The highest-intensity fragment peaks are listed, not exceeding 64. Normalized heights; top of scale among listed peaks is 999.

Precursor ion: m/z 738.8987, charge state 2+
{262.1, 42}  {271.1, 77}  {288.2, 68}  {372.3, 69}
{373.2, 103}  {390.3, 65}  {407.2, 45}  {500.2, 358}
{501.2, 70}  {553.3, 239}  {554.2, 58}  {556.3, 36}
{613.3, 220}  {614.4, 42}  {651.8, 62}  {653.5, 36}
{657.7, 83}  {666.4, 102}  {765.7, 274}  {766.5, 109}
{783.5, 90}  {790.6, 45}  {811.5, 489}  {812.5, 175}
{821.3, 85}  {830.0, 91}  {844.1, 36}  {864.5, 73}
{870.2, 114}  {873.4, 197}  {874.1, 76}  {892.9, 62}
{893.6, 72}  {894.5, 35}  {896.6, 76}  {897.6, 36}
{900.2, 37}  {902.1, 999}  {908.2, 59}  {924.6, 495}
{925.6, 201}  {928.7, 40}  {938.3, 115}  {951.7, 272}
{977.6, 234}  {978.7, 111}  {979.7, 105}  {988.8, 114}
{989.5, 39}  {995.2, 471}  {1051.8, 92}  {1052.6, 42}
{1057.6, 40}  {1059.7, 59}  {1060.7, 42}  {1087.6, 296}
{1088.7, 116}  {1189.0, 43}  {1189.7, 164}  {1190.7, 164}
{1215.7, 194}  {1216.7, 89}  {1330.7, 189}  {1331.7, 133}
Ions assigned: y2 262.1; y3 390.3; y4 553.3; y5 666.4; y7 864.5; y8 977.6; y10 1189.7; b2 288.2; b4 500.2; b5 613.3; b7 811.5; b8 924.6; b9 1087.6; b10 1215.7; b11 1330.7; y3-H2O 372.3; y3-NH3 373.2; b2-NH3 271.1; a7 783.5; a8 896.6; a9 1059.7; b4+i 501.2; y4+i 554.2; b5+i 614.4; b7+i 812.5; b8+i 925.6; y8+i 978.7; b9+i 1088.7; b10+i 1216.7; b11+i 1331.7
Proposed sequence: MRPDLVVLYQDK
Posterior probability: 0.99
Modified residues: none
Formula: C66H109N17O19S
Theoretical neutral mass: 1475.7806 Da
Error: +1.5 ppm
Matched intensity: 53%
Order taken from the database: M1-R2, P3-D4

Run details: Sample details: organism: Bdellovibrio bacteriovorus; material: cells; extract: sucrose gradient top fraction (soluble cytosolic proteins); method: LTQ Orbitrap Velos, CID, 120 min stepped gradient. Digestion protease: trypsin. Peptides were fragmented with CID. Expect fragment mass errors of up to 0.5 m/z.